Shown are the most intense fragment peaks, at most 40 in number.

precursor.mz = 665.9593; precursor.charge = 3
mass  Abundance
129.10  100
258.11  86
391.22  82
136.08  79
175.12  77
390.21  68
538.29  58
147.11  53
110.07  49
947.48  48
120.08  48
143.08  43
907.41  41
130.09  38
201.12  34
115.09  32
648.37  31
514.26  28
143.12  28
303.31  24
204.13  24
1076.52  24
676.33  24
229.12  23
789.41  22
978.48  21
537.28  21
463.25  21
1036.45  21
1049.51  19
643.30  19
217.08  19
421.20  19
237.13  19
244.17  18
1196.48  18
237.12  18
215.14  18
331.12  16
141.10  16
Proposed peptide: AADLVSENC[+57.0215]ETYEAHMR
Probability: 99%
Elemental formula: C81H126N24O31S2
Monoisotopic mass: 1994.8462 Da
Precursor error: +4.9 ppm
Matched intensity: 35%
Backbone bonds with an ion: 8 of 16
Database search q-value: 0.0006
Protein: Selenocysteine lyase (Scly, Q9JLI6)
Position in protein: 296-312
Observed mass: 1994.856 Da
Order not fixed by the main ion series: L4-N8, T11-Y12, A14-M16
Fragment assignments: 175.12 [y_1], 514.26 [y_4], 643.30 [y_5], 907.41 [y_7], 1036.45 [y_8], 1196.48 [y_9], 143.08 [b_2], 258.11 [b_3], 115.09 [a_2], 331.12 [internal SEN], 110.07 [immonium H], 136.08 [immonium Y]

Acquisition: In terms of species, the sample is from Mus musculus. Conditions of this sample: strain: C57BL/6J; material: isolated lung alveolar type 2 cells; genotype: wild type (WT/CreERT). The sample was digested using trypsin. Fragmentation: HCD; instrument: Q Exactive HF.